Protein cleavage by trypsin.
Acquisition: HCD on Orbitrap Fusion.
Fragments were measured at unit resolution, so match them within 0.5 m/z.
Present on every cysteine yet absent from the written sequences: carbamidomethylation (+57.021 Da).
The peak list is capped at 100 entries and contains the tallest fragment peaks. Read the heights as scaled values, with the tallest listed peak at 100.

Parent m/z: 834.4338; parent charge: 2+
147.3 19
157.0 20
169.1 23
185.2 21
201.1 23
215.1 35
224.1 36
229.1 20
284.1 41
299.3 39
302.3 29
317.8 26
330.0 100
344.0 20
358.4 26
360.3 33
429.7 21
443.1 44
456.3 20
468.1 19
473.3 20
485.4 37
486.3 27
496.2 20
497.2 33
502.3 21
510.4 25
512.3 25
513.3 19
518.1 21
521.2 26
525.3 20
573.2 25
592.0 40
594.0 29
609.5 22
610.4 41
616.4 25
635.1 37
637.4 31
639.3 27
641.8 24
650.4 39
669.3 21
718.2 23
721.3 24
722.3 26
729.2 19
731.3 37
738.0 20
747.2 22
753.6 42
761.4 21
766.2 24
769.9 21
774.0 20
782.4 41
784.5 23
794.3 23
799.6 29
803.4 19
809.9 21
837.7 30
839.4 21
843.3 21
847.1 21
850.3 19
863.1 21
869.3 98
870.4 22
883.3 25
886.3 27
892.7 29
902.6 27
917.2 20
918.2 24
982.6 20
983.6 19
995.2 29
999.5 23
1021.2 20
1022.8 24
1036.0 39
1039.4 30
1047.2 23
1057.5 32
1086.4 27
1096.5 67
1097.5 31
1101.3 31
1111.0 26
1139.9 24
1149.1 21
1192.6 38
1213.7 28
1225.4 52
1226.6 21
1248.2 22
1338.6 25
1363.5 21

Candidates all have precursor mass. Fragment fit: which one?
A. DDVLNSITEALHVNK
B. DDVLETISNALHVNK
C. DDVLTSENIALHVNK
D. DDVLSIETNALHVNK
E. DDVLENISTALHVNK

Candidate E. Matched b and y ions stand at 11 for A, 11 for B, 10 for C, 10 for D and 15 for E.

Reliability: 98%
Peak labels: b3 = 330.0 | y8 = 869.3 | y10 = 1096.5 | y11 = 1225.4 | b4 = 443.1 | y5 = 610.4 | y7 = 782.4 | y4 = 497.2 | y3 = 360.3 | y10 isotope = 1097.5 | b8 = 886.3 | y12 = 1338.6 | y8 isotope = 870.4 | y11 isotope = 1226.6 | b6-NH3 = 669.3 | y9 = 982.6